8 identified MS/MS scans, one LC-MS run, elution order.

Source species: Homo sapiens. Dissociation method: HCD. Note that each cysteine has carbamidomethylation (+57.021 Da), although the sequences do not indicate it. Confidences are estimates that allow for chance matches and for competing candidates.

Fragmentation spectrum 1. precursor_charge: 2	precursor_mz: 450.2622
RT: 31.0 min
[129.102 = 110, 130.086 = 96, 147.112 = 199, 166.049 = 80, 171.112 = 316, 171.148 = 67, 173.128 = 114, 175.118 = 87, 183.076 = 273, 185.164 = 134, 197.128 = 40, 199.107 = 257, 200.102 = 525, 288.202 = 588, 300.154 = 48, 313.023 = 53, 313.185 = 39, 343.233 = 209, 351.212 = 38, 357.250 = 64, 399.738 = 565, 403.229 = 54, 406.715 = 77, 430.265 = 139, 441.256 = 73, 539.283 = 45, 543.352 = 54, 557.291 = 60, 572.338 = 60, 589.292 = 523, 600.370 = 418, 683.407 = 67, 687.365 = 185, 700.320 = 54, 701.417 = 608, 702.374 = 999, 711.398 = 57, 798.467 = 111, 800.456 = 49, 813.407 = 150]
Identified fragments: y1 147.112 | y3 343.233 | y4 430.265 | y5 543.352 | y6 600.370 | y7 701.417 | y7^2 351.212 | y8 798.467 | y8^2 399.738 | b2 199.107 | b3 300.154 | b6 557.291 | y1-H2O 129.102 | y1-NH3 130.086 | y7-H2O 683.407 | b6-H2O 539.283 | a2 171.112 | prec-H2O^2 441.256 | int. PV 197.128
Proposed sequence: TPTGLSPVK
Assignment confidence: 99%
Also possible: none in contention
Modified residues: none
Backbone bonds with an ion: 7 of 8

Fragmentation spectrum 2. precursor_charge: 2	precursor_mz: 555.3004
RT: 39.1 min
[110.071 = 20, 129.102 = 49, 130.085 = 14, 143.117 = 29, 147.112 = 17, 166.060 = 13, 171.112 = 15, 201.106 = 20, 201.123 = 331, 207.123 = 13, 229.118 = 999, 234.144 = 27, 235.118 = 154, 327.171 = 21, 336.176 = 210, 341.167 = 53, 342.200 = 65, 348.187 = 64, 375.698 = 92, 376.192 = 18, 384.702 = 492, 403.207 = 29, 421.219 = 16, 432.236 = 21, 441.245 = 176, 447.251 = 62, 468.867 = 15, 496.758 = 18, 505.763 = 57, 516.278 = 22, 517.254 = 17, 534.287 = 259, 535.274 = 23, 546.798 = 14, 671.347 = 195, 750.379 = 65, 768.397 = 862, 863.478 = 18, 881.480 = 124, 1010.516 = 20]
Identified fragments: y1 147.112 | y2 234.144 | y3 348.187 | y4 447.251 | y5 534.287 | y6 671.347 | y6^2 336.176 | y7 768.397 | y7^2 384.702 | y8 881.480 | y8^2 441.245 | y9 1010.516 | y9^2 505.763 | b2 229.118 | b3 342.200 | y1-H2O 129.102 | y1-NH3 130.085 | y5-H2O 516.278 | y6-H2O^2 327.171 | y7-H2O 750.379 | y7-H2O^2 375.698 | y7-NH3^2 376.192 | y8-H2O 863.478 | y8-H2O^2 432.236 | y9-H2O^2 496.758 | a2 201.123 | int. PH-CO 207.123 | int. PH 235.118 | int. PHSV 421.219 | H immonium 110.071
Proposed sequence: VELPHSVNSK
Assignment confidence: 99%
Also possible: none in contention
Modified residues: none
Backbone bonds with an ion: 9 of 9

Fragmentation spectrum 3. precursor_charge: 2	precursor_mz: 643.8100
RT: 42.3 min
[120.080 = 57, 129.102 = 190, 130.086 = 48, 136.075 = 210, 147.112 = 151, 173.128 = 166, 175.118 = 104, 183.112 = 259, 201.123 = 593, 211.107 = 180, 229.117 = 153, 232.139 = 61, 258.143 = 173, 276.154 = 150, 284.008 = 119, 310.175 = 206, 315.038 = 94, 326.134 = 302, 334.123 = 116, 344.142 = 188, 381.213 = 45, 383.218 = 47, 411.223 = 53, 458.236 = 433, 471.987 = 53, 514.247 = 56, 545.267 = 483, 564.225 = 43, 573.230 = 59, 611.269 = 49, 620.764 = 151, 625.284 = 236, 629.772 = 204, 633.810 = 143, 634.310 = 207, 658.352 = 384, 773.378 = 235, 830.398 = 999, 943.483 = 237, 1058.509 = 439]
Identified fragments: y1 175.118 | y2 232.139 | y4 458.236 | y5 545.267 | y6 658.352 | y7 773.378 | y8 830.398 | y9 943.483 | y10 1058.509 | b2 229.117 | b3 344.142 | b5 514.247 | b2-H2O 211.107 | b3-H2O 326.134 | b6-H2O 611.269 | a2 201.123
Proposed sequence: EVDLGDLSPEGR
Assignment confidence: 90%
Also possible: none in contention
Modified residues: none
Backbone bonds with an ion: 9 of 11

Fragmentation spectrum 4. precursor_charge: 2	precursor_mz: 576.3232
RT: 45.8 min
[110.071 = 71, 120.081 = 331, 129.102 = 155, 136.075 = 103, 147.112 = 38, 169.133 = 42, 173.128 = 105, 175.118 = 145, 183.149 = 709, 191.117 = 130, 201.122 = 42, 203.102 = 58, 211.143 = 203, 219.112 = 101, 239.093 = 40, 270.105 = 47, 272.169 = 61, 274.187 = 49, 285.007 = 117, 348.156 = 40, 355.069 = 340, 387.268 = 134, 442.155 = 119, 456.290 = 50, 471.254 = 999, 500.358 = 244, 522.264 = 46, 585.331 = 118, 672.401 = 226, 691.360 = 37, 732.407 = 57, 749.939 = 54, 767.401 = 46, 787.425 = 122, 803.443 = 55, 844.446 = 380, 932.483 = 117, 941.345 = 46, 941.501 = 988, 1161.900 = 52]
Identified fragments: y1 175.118 | y2 274.187 | y3 387.268 | y4 500.358 | y6 672.401 | y7 787.425 | y8 844.446 | y9 941.501 | y9^2 471.254 | b2 211.143 | a2 183.149 | int. PGD 270.105 | int. PGDGD 442.155
Proposed sequence: PLPGDGDLLVR
Assignment confidence: 99%
Also possible: none in contention
Modified residues: none
Backbone bonds with an ion: 8 of 10

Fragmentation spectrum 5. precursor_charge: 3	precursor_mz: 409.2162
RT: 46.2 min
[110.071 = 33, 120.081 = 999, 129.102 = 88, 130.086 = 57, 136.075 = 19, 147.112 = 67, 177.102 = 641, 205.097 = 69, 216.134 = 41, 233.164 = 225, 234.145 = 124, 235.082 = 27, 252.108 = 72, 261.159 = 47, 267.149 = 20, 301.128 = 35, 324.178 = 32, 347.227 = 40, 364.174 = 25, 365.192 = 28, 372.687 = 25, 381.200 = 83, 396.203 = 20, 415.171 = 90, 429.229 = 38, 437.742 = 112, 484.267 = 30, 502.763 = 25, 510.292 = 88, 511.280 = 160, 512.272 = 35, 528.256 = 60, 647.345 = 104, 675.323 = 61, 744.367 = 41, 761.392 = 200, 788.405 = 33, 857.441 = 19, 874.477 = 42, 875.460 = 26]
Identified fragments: y1 147.112 | y2 234.145 | y3 347.227 | y4 510.292 | y5 647.345 | y5^2 324.178 | y6 761.392 | y6^2 381.200 | y7 874.477 | y7^2 437.742 | y8^2 511.280 | b2 205.097 | y1-H2O 129.102 | y1-NH3 130.086 | y2-H2O 216.134 | y6-NH3 744.367 | y6-NH3^2 372.687 | y7-NH3^2 429.229 | y8-NH3^2 502.763 | a2 177.102 | int. FL-CO 233.164 | int. NH 252.108 | int. FL 261.159 | int. HY 301.128 | int. LNH 365.192 | int. NHY 415.171 | int. LNHY 528.256 | H immonium 110.071 | F immonium 120.081 | Y immonium 136.075
Proposed sequence: GFFLNHYLSK
Assignment confidence: 99%
Also possible: none in contention
Modified residues: none
Backbone bonds with an ion: 8 of 9

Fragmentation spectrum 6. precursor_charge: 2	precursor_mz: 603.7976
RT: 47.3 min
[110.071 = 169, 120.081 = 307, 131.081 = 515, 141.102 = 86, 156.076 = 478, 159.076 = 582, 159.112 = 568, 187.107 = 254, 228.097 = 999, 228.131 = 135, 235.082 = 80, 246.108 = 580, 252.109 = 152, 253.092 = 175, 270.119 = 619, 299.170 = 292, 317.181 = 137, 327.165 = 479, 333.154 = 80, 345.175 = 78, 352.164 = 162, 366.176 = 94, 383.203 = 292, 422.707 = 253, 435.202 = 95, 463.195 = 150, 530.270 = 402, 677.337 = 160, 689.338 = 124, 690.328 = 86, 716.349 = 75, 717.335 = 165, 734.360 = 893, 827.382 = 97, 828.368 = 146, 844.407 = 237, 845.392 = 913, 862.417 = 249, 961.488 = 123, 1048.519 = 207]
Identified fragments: y1 156.076 | y2 270.119 | y3 383.203 | y4 530.270 | y6 734.360 | y7 862.417 | y8 961.488 | y9 1048.519 | b2 159.076 | b3 246.108 | b4 345.175 | y2-H2O 252.109 | y2-NH3 253.092 | y3-NH3 366.176 | y6-NH3 717.335 | y7-NH3 845.392 | b3-H2O 228.097 | b4-H2O 327.165 | a2 131.081 | a4 317.181 | int. SV-CO 159.112 | int. SV 187.107 | int. QGF 333.154 | int. GFF 352.164 | H immonium 110.071 | F immonium 120.081
Proposed sequence: SASVQGFFLNH
Assignment confidence: 99%
Also possible: none in contention
Modified residues: none
Backbone bonds with an ion: 8 of 10

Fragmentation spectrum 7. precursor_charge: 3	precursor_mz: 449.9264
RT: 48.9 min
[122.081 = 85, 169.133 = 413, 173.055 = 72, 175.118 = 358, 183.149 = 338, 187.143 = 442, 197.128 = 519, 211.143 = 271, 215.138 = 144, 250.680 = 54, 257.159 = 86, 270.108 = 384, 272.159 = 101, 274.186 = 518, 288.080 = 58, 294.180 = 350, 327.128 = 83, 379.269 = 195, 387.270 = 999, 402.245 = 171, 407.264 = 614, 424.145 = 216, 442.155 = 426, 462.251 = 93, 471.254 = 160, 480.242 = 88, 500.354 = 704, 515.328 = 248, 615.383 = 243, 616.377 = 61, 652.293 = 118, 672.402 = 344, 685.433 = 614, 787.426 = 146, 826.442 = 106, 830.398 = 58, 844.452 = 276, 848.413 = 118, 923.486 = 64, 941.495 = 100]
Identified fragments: y1 175.118 | y2 274.186 | y3 387.270 | y4 500.354 | y4^2 250.680 | y5 615.383 | y6 672.402 | y7 787.426 | y8 844.452 | y9 941.495 | y9^2 471.254 | b2 197.128 | b3 294.180 | b4 407.264 | b9 848.413 | y2-NH3 257.159 | y8-H2O 826.442 | y9-H2O 923.486 | y9-H2O^2 462.251 | b9-H2O 830.398 | a2 169.133 | a4 379.269 | int. GD 173.055 | int. PL-CO 183.149 | int. PL 211.143 | int. PGD 270.108 | int. DGD 288.080 | int. PGDG 327.128 | int. PGDGD 442.155 | int. PLPGD 480.242
Proposed sequence: PVPLPGDGDLLVR
Assignment confidence: 99%
Also possible: none in contention
Modified residues: none
Backbone bonds with an ion: 11 of 12

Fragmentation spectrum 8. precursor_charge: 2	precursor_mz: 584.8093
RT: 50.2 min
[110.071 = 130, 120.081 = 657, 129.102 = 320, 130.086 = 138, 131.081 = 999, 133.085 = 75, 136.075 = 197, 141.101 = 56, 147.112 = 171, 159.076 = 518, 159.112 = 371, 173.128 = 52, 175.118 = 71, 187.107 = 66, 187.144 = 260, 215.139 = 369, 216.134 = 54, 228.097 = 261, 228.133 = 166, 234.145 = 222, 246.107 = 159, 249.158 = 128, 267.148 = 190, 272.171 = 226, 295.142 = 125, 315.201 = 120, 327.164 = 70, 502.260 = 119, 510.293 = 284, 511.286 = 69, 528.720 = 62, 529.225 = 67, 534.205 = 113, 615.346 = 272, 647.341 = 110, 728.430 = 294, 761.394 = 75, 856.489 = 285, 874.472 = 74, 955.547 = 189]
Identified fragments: y1 147.112 | y2 234.145 | y4 510.293 | y5 647.341 | y6 761.394 | y7 874.472 | y8^2 511.286 | b2 295.142 | y1-H2O 129.102 | y1-NH3 130.086 | y2-H2O 216.134 | a2 267.148 | H immonium 110.071 | F immonium 120.081 | Y immonium 136.075
Proposed sequence: FFLNHYLSK
Assignment confidence: 99%
Also possible: none in contention
Modified residues: none
Backbone bonds with an ion: 7 of 8